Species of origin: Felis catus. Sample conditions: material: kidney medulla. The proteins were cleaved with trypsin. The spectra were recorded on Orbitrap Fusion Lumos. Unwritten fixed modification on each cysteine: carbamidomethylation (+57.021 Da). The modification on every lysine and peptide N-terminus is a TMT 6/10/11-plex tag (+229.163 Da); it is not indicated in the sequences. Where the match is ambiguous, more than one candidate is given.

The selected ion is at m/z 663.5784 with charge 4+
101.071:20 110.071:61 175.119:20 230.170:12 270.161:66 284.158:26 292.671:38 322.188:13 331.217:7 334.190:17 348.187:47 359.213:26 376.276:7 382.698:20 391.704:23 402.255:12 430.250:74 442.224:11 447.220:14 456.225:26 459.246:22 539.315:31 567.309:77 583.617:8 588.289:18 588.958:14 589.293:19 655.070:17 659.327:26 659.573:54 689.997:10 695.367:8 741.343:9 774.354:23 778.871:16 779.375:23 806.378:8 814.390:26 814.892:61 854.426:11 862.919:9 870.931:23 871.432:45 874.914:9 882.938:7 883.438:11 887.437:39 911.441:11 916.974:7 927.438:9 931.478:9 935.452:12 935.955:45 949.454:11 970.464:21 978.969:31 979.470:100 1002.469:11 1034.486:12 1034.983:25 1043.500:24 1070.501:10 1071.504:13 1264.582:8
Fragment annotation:
* 175.119 = y1
* 322.188 = y2
* 459.246 = y3
* 588.289 = y4
* 774.354 = y6
* 887.437 = y7
* 1002.469 = y8
* 778.871 = y12 2+
* 814.390 = y13 2+
* 870.931 = y14 2+
* 935.452 = y15 2+
* 978.969 = y16 2+
* 359.213 = b1
* 430.250 = b2
* 567.309 = b3
* 284.158 = b3 2+
* 695.367 = b4
* 348.187 = b4 2+
* 391.704 = b5 2+
* 911.441 = b6
* 456.225 = b6 2+
* 882.938 = b13 2+
* 588.958 = b13 3+
* 442.224 = y3-NH3
* 970.464 = y16-NH3 2+
* 1034.486 = y17-NH3 2+
* 382.698 = b5-H2O 2+
* 447.220 = b6-H2O 2+
* 331.217 = a1
* 402.255 = a2
* 539.315 = a3
* 659.327 = p-NH3 4+
* 101.071 = immonium Q
* 110.071 = immonium H
* 230.170 = tag ion
* 589.293 = b13 3+ 13C
* 659.573 = p-NH3 4+ 13C
* 779.375 = y12 2+ 13C
* 871.432 = y14 2+ 13C
* 883.438 = b13 2+ 13C
* 1034.983 = y17-NH3 2+ 13C
Match: EAHQSEIAHRFNDLGEEHFR
Estimated probability: 99%
Other contenders: n/a
Formula: C112[13C]4H172N35[15N]O36; Precursor error: +0.2 ppm; Backbone bonds with an ion: 15 of 19; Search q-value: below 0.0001; Observed mass: 2650.284 Da; Order taken from the database: H9-N12, G15-E16